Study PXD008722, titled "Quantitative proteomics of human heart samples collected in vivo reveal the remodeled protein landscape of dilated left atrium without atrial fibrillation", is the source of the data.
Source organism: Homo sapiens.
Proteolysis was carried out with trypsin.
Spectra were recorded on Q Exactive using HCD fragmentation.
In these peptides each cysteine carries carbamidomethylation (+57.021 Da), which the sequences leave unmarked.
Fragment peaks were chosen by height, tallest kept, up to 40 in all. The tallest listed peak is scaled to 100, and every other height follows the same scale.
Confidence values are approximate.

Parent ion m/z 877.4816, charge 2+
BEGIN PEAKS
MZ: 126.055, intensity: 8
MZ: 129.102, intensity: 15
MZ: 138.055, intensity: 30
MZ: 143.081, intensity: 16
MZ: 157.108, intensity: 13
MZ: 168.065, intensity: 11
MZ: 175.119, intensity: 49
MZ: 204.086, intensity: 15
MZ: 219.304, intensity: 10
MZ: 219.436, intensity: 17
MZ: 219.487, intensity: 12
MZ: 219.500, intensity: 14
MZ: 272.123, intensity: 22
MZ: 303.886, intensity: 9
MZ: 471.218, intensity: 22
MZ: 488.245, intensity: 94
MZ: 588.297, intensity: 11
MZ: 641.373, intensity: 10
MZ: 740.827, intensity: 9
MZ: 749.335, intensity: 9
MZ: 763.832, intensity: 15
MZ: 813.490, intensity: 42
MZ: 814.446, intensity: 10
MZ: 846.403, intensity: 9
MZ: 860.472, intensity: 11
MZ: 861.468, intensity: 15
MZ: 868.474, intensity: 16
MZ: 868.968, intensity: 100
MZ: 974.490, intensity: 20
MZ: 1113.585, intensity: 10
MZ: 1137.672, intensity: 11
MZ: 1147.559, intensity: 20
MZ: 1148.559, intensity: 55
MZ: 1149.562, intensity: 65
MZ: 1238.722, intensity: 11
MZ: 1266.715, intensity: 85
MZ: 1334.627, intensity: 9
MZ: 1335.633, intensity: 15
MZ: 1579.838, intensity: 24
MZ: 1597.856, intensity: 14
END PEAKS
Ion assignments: y1 175.119, y4 488.245, y10 1113.585, y15 1597.856, b6 641.373, b11 1137.672, b12 1266.715, b15 1579.838, y1-H2O 157.108, y4-NH3 471.218, a12 1238.722, parent-H2O^2 868.474, parent-NH3^2 868.968
Candidate: RKVGAENVAIVEPSER
Confidence: probable
Mods: none; Precursor error: +0.2 ppm; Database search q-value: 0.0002; Organism: Homo sapiens